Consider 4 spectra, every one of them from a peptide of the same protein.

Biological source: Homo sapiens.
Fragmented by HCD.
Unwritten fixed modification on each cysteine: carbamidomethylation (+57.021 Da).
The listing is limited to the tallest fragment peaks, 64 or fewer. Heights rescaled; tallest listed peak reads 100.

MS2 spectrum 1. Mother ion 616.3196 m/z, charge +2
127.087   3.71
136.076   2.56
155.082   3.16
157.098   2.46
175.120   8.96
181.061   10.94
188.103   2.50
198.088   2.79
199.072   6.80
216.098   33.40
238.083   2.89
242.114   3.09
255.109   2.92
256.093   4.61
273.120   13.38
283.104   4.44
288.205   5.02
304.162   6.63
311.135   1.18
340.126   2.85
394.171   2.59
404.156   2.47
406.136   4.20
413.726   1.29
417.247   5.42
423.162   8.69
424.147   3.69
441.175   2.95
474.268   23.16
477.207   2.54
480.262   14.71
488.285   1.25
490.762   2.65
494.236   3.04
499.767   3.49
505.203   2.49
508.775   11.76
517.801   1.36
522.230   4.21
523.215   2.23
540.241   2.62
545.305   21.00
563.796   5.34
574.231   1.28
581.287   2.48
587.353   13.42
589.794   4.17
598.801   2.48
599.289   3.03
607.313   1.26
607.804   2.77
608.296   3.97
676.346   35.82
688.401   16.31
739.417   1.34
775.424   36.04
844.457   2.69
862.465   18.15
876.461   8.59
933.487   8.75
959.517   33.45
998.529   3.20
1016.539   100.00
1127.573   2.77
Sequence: SQGPSSTLGLER (prob. 99%)
Ion assignments: 175.120 (y(1)), 304.162 (y(2)), 417.247 (y(3)), 474.268 (y(4)), 587.353 (y(5)), 688.401 (y(6)), 862.465 (y(8)), 959.517 (y(9)), 480.262 (y(9)^2+), 1016.539 (y(10)), 508.775 (y(10)^2+), 216.098 (b(2)), 273.120 (b(3)), 844.457 (y(8)-H2O), 998.529 (y(10)-H2O), 499.767 (y(10)-H2O^2+), 1127.573 (y(11)-NH3), 563.796 (y(11)-H2O^2+), 198.088 (b(2)-H2O), 199.072 (b(2)-NH3), 255.109 (b(3)-H2O), 256.093 (b(3)-NH3), 188.103 (a(2)), 607.313 (p-H2O^2+), 607.804 (p-NH3^2+), 127.087 (internal GP-CO), 155.082 (internal GP), 242.114 (internal GPS)

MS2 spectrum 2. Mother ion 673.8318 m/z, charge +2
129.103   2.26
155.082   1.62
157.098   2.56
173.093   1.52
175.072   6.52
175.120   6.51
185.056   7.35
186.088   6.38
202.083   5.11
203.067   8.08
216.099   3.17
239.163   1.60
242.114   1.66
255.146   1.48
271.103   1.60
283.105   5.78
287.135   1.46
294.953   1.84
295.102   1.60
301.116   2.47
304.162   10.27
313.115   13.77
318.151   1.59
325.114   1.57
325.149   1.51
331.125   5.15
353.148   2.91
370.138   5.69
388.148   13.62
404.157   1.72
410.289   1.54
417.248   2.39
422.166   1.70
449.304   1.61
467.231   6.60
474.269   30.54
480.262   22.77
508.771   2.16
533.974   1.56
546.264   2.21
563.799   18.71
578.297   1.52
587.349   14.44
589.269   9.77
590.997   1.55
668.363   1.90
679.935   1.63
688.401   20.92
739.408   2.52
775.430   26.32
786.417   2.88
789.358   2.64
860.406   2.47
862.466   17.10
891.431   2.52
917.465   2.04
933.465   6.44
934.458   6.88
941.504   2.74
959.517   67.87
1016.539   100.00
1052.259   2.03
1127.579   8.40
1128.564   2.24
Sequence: DSQGPSSTLGLER (prob. 99%)
Ion assignments: 175.120 (y(1)), 304.162 (y(2)), 417.248 (y(3)), 474.269 (y(4)), 587.349 (y(5)), 688.401 (y(6)), 775.430 (y(7)), 862.466 (y(8)), 959.517 (y(9)), 480.262 (y(9)^2+), 1016.539 (y(10)), 508.771 (y(10)^2+), 203.067 (b(2)), 331.125 (b(3)), 388.148 (b(4)), 287.135 (y(2)-NH3), 941.504 (y(9)-H2O), 1127.579 (y(11)-NH3), 563.799 (y(11)-H2O^2+), 185.056 (b(2)-H2O), 313.115 (b(3)-H2O), 370.138 (b(4)-H2O), 175.072 (a(2)), 155.082 (internal GP), 186.088 (internal QG), 216.099 (internal SQ), 242.114 (internal GPS)

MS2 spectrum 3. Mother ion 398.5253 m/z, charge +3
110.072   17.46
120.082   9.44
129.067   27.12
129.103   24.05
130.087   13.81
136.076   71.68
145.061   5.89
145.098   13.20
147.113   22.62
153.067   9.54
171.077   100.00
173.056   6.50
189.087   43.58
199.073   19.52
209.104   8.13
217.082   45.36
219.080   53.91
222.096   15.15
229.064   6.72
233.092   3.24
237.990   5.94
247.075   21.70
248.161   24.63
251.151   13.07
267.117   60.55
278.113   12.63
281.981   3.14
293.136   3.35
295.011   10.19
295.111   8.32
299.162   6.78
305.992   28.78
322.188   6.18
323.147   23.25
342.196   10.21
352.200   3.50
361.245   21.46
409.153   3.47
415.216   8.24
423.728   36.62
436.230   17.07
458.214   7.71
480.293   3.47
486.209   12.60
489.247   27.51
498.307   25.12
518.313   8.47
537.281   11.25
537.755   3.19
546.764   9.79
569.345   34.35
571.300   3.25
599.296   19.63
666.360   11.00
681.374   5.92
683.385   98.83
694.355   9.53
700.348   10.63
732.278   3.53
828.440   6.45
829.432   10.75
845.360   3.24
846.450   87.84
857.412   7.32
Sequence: TDMYNAHLTK (prob. 99%)
Ion assignments: 147.113 (y(1)), 248.161 (y(2)), 361.245 (y(3)), 498.307 (y(4)), 569.345 (y(5)), 683.385 (y(6)), 342.196 (y(6)^2+), 846.450 (y(7)), 423.728 (y(7)^2+), 489.247 (y(8)^2+), 546.764 (y(9)^2+), 217.082 (b(2)), 129.103 (y(1)-H2O), 130.087 (y(1)-NH3), 480.293 (y(4)-H2O), 666.360 (y(6)-NH3), 828.440 (y(7)-H2O), 415.216 (y(7)-NH3^2+), 537.755 (y(9)-H2O^2+), 199.073 (b(2)-H2O), 189.087 (a(2)), 209.104 (internal AH), 219.080 (internal DM-CO), 247.075 (internal DM), 251.151 (internal HL), 267.117 (internal MY-CO), 278.113 (internal YN), 295.111 (internal MY), 322.188 (internal AHL), 323.147 (internal NAH), 352.200 (internal HLT), 409.153 (internal MYN), 436.230 (internal NAHL), 486.209 (internal YNAH), 110.072 (imm. H), 136.076 (imm. Y)

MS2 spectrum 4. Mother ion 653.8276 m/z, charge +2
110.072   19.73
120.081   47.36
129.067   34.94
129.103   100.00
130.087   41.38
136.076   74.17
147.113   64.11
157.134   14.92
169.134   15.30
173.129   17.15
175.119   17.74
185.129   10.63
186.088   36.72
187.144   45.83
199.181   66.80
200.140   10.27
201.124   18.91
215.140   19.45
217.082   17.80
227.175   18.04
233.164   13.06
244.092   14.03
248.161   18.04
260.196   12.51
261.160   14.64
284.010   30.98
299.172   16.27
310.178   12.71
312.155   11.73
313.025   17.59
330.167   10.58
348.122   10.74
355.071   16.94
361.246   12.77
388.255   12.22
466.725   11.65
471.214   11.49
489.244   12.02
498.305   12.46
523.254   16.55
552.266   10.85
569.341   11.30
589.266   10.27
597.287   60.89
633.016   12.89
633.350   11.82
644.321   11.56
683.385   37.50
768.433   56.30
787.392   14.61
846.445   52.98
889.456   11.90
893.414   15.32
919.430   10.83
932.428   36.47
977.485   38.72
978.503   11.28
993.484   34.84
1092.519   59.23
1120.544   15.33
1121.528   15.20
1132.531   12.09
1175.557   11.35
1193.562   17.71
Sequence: LTDMYNAHLTK (prob. 99%)
Ion assignments: 147.113 (y(1)), 248.161 (y(2)), 361.246 (y(3)), 498.305 (y(4)), 569.341 (y(5)), 683.385 (y(6)), 846.445 (y(7)), 977.485 (y(8)), 489.244 (y(8)^2+), 1092.519 (y(9)), 1193.562 (y(10)), 597.287 (y(10)^2+), 215.140 (b(2)), 330.167 (b(3)), 129.103 (y(1)-H2O), 130.087 (y(1)-NH3), 1175.557 (y(10)-H2O), 312.155 (b(3)-H2O), 187.144 (a(2)), 186.088 (internal NA), 217.082 (internal TD), 348.122 (internal TDM), 110.072 (imm. H), 136.076 (imm. Y)

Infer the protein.
Pseudouridylate synthase TRUB2, mitochondrial (TRUB2, O95900).

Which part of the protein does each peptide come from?
LTDMYNAHLTK (116-126), TDMYNAHLTK (117-126), DSQGPSSTLGLER (315-327), SQGPSSTLGLER (316-327).

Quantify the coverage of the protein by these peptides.
7%, that is 24 of 331 residues.